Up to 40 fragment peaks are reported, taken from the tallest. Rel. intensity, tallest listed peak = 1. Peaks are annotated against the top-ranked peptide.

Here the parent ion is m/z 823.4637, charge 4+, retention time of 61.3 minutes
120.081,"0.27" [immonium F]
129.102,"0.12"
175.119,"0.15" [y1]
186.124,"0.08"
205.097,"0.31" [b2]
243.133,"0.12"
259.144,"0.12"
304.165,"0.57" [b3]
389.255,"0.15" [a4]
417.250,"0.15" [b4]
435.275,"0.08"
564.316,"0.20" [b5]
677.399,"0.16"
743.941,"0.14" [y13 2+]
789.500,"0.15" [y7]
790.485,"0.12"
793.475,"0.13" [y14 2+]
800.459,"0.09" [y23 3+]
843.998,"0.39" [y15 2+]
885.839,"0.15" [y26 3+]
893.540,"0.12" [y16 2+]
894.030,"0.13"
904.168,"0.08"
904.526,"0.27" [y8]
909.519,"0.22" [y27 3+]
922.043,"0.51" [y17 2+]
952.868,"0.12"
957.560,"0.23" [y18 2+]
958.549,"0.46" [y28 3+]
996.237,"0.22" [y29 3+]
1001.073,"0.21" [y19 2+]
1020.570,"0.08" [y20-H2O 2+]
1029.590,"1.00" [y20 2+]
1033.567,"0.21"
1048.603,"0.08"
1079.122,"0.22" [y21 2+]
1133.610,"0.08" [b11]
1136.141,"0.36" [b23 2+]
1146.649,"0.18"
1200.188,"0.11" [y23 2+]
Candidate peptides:
1. FGVIFAGAQKNVGSAGVTVVIVRDDLLGFALR as its M+1 isotope	fair
2. FGVIFAGAQ[+0.9840]KNVGSAGVTVVIVRDDLLGFALR	speculative
Protein match: Phosphoserine aminotransferase (PSAT1, Q9Y617) | Protein's organism: Homo sapiens

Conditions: The sample material stems from Homo sapiens. The protease used was trypsin. Ions fragmented via HCD.